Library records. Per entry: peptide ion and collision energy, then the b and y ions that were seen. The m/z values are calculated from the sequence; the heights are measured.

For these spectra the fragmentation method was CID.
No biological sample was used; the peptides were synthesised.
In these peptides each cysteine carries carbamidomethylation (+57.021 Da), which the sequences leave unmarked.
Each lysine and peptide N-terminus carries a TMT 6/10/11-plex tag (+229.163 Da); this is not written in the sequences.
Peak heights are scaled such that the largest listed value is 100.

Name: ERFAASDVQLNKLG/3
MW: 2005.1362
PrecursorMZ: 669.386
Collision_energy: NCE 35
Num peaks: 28
359.213 2 b1
402.732 3 b5++
446.248 3 b6++
451.287 2 y6++
500.821 4 y7++
503.761 100 b7++
515.314 4 b2
546.381 10 y3
553.296 19 b8++
558.335 7 y8++
601.851 7 y9++
617.325 57 b9++
637.369 38 y10++
662.382 5 b3
673.867 3 b10++
730.888 10 b11++
733.419 1 b4
773.508 18 y5
804.457 3 b5
824.473 4 y13++
891.489 3 b6
901.567 9 y6
909.517 5 b12++
966.059 2 b13++
1000.635 21 y7
1006.516 5 b7
1105.584 4 b8
1233.642 3 b9

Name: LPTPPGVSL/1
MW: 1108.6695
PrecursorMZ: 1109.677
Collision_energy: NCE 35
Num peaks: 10
343.254 5 b1
440.307 1 b2
472.277 5 y5
541.355 21 b3
569.329 100 y6
670.377 1 y7
767.430 32 y8
792.482 6 b6
891.550 30 b7
978.582 13 b8

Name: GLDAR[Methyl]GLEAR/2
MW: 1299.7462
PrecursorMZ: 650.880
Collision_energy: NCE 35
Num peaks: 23
246.156 39 y2
287.192 6 b1
378.732 2 b5++
393.733 33 y7++
400.276 4 b2
407.243 2 b6++
451.246 5 y8++
463.785 2 b7++
488.283 1 y4
507.788 1 y9++
515.303 100 b3
528.306 7 b8++
545.304 13 y5
563.825 15 b9++
586.340 9 b4
756.457 6 b5
786.458 59 y7
813.478 1 b6
901.485 1 y8
926.562 3 b7
1014.569 6 y9
1055.605 69 b8
1126.642 15 b9

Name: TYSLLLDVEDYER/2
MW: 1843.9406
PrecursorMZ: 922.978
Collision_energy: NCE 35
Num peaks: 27
304.162 1 y2
331.218 7 b1
405.685 2 y6++
463.199 2 y7++
467.225 53 y3
494.281 12 b2
576.283 1 y9++
581.313 22 b3
582.252 25 y4
632.825 3 y10++
676.341 12 y11++
694.397 44 b4
711.294 6 y5
757.872 9 y12++
807.481 77 b5
810.363 100 y6
1035.592 97 b7
1038.474 27 y8
1134.661 16 b8
1151.558 27 y9
1263.703 14 b9
1264.642 17 y10
1351.674 13 y11
1378.730 43 b10
1514.737 20 y12
1541.794 3 b11
1670.836 25 b12